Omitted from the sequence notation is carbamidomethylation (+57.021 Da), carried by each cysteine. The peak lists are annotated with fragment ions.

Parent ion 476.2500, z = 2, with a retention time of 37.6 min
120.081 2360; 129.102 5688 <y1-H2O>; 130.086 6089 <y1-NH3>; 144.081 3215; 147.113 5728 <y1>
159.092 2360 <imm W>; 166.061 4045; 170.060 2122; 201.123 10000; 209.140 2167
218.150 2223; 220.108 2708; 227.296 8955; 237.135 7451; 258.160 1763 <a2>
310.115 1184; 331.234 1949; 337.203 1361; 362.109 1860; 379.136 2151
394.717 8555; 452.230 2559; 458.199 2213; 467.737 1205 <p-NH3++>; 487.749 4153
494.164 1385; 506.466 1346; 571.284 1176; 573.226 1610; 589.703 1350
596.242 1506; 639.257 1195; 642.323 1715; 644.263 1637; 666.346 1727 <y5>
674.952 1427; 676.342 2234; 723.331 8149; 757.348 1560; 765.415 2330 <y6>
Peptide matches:
#1 WVQDYIK 98%
Modifications: none
Molecular formula: C46H66N10O12
Calculated monoisotopic mass: 950.4862 Da
Bonds covered: 3 of 6
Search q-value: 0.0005
Source protein: C-C motif chemokine 14 (CCL14, Q16627)
Organism: Homo sapiens
Observed mass: 950.485 Da

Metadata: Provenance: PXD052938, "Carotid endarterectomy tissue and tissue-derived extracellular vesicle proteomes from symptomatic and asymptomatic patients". The sample was sourced from Homo sapiens. Digestion of the proteins employed trypsin. Precursors were fragmented using HCD; instrument: Orbitrap Exploris 480.